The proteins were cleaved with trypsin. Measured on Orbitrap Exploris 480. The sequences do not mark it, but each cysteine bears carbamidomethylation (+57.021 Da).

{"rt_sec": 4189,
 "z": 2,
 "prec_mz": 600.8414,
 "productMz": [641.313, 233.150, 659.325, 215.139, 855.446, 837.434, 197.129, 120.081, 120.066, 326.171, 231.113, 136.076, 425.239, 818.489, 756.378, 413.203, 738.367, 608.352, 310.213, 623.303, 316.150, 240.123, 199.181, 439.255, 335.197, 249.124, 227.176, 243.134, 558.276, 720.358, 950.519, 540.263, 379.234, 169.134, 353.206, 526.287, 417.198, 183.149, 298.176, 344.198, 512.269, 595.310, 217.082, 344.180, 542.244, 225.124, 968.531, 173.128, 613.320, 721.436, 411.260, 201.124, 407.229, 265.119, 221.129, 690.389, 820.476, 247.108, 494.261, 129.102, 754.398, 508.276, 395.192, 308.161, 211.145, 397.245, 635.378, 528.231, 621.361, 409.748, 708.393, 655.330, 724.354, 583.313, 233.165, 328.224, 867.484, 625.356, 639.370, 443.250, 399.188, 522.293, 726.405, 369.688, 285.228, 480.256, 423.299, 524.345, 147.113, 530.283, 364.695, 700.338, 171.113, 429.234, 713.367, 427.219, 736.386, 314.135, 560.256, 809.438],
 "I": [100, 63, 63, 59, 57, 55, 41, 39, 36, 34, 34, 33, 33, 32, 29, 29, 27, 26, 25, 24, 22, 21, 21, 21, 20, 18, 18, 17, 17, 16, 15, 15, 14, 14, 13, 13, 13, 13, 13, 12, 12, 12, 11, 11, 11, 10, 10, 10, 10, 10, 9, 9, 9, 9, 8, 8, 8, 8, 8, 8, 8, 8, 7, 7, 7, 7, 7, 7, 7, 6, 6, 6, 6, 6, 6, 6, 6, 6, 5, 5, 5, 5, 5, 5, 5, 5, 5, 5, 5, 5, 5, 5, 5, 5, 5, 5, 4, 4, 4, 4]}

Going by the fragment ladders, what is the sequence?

A precursor at m/z 600.8414 with charge 2+ means a neutral mass of 1199.668 Da.

b series, reading in from the N-terminus, initial value a proton (1.007):
b2 243.134: +242.127 = a mass that would fit E + L/I, or K + N
b3 344.180: +101.046 = T
b4 443.250: +99.070 = V
b5 558.276: +115.026 = D
b6 659.325: +101.049 = T
b7 756.378: +97.053 = P
b8 855.446: +99.068 = V
b9 968.531: +113.085 = L/I
From: last b ion; to: whole peptide (MH+ - H2O); difference: 214.13 = a mass that would fit L/I + T

Sequence with mass gaps: [242.127 Da]TVDTPVL[214.13 Da]. Read L as L or I.

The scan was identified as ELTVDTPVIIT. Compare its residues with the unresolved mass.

EL accounts for the 242.127 gap (calc. 242.127).
IT accounts for the 214.13 gap (calc. 214.132).
The peptide's calculated mass is 1199.665 Da.

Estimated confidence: confident, 99%
Assigned peaks: {"120.066": "y1", "169.134": "internal PV-28", "173.128": "internal TV-28", "197.129": "internal PV", "199.181": "internal II-28", "201.124": "internal TV", "215.139": "a2", "217.082": "internal DT", "225.124": "b2-18", "227.176": "internal II", "233.150": "y2", "243.134": "b2", "298.176": "internal TPV", "310.213": "internal PVI", "314.135": "internal DTP", "316.150": "internal TVD", "326.171": "b3-18", "328.224": "y3-18", "344.180": "b3", "411.260": "internal TPVI", "413.203": "internal VDTP", "417.198": "internal TVDT", "423.299": "internal PVII", "425.239": "b4-18", "429.234": "internal LTVD", "443.250": "b4", "524.345": "y5-18", "530.283": "a5", "540.263": "b5-18", "558.276": "b5", "641.313": "b6-18", "659.325": "b6", "738.367": "b7-18", "756.378": "b7", "837.434": "b8-18", "855.446": "b8", "950.519": "b9-18", "968.531": "b9"}